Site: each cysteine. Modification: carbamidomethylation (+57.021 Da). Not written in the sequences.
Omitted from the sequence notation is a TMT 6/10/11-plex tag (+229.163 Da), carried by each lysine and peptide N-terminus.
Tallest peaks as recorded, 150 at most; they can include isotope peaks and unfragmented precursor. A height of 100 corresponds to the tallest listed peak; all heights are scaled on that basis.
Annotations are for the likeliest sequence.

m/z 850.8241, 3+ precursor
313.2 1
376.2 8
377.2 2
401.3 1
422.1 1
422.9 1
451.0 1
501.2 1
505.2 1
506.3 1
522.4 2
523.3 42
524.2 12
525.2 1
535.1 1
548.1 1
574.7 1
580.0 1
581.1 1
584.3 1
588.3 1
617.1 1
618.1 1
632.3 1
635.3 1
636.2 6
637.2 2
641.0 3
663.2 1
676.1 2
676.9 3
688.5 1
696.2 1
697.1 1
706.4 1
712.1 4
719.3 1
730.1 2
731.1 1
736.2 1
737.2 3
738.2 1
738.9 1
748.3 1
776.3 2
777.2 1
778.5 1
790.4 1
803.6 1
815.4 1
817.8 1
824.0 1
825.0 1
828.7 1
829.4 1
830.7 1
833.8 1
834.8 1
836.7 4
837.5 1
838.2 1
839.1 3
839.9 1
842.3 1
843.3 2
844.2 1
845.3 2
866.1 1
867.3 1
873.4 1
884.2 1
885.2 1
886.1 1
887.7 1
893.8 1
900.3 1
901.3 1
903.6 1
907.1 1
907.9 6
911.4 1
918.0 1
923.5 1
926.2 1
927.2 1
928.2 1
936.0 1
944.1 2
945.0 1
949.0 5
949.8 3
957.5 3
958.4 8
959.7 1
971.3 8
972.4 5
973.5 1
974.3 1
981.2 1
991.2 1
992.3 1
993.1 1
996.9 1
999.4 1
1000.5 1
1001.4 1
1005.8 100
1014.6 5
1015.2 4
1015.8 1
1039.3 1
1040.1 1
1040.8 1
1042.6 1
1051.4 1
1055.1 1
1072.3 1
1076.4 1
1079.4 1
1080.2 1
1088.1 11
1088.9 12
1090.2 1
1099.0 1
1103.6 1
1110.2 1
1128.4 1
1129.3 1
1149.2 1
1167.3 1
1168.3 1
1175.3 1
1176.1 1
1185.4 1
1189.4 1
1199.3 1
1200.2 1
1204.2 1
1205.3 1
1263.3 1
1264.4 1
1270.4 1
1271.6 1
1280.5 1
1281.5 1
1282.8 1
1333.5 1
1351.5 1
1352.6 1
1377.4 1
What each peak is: 376.2 is y1, 377.2 is y1 13C, 523.3 is y2, 524.2 is y2 13C, 636.2 is y3, 637.2 is y3 13C, 641.0 is b10++, 730.1 is b5, 731.1 is b5 13C, 737.2 is y4, 738.2 is y4 13C, 776.3 is b13++, 843.3 is b6, 844.2 is b6 13C, 949.0 is b16-H2O++, 958.4 is y15-H2O++ or b16++, 971.3 is b7, 972.4 is b7 13C, 1005.8 is b17-H2O++, 1014.6 is b17++, 1088.1 is b18++
Potential peptides:
- TSQAILQPVLAAEDFTIFK | high
Calculated monoisotopic mass: 2549.4511 Da
Precursor mass error: -0.2 ppm
Matched intensity: 67%
Cleavages seen: 9 of 18
Measured neutral mass: 2549.450 Da

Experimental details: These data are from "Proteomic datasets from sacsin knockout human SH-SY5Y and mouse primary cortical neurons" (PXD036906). The material is from Mus musculus. Peptides were generated by digestion with trypsin. The peptide ions were fragmented by CID. MS2 resolution: low (0.5 m/z tolerance).